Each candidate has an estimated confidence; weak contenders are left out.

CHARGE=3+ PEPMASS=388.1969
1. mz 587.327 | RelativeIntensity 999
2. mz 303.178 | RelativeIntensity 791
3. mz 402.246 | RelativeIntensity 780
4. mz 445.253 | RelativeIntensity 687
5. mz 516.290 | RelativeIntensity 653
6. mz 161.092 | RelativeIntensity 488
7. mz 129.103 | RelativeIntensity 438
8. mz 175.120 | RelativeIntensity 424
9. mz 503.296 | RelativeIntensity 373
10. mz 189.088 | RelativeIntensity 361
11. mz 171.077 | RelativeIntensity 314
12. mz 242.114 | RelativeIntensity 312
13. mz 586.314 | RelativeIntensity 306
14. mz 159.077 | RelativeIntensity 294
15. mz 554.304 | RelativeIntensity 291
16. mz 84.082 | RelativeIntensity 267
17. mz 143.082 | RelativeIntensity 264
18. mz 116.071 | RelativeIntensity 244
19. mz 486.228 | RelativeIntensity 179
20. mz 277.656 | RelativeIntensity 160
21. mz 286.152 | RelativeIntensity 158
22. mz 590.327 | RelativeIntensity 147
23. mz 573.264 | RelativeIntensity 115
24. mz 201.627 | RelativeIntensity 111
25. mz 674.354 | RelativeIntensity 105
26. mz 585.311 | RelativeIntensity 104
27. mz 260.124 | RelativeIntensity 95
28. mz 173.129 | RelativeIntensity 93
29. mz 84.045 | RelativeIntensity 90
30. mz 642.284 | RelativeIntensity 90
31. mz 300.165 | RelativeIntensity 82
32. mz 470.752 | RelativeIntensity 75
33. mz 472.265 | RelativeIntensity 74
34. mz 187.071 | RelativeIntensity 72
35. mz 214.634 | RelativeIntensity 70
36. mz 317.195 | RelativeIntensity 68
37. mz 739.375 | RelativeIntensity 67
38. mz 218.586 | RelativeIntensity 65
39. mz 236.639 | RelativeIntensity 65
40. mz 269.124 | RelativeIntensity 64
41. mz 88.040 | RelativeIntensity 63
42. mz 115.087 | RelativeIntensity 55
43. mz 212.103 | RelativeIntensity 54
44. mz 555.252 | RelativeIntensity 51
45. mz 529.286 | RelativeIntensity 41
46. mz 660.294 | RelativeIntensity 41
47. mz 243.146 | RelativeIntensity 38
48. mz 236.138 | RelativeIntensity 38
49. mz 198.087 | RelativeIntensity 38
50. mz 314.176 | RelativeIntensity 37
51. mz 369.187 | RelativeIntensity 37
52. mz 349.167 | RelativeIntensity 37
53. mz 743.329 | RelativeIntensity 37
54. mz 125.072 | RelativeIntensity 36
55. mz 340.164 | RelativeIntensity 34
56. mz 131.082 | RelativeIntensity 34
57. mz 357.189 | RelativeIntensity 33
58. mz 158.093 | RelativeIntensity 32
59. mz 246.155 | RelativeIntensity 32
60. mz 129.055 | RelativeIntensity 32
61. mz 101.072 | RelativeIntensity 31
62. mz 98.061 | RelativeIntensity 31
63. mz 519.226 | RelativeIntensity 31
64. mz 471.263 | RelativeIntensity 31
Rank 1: DAKGGGSSTVQR (prob. 0.90)
Mods: none
Intensity explained: 38%
Protein: LIM domain-containing protein 2 (LIMD2, Q9BT23)
Location: 15-26
Protein's organism: Homo sapiens
Measured neutral mass: 1161.569 Da
Residues the ladder does not order: D1-A2, K3-G6
Ions assigned: 84.045 is immonium Q-NH3, 84.082 is immonium K-NH3, 88.040 is a1, 101.072 is immonium Q, 158.093 is y1-NH3, 159.077 is a2, 175.120 is y1, 187.071 is b2, 201.627 is y3^2, 243.146 is y4-H2O^2, 286.152 is y2-NH3, 300.165 is int. KGGG, 303.178 is y2, 402.246 is y3, 486.228 is b6, 503.296 is y4, 555.252 is b7-H2O, 573.264 is b7, 590.327 is y5, 642.284 is b8-H2O, 660.294 is b8, 743.329 is b9-H2O

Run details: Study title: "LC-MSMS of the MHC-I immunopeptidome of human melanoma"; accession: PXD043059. Species sampled: Homo sapiens. Recorded for this sample: extract: MHC class I immunoprecipitated peptides. The samples were not digested with a protease. The instrument was orbitrap.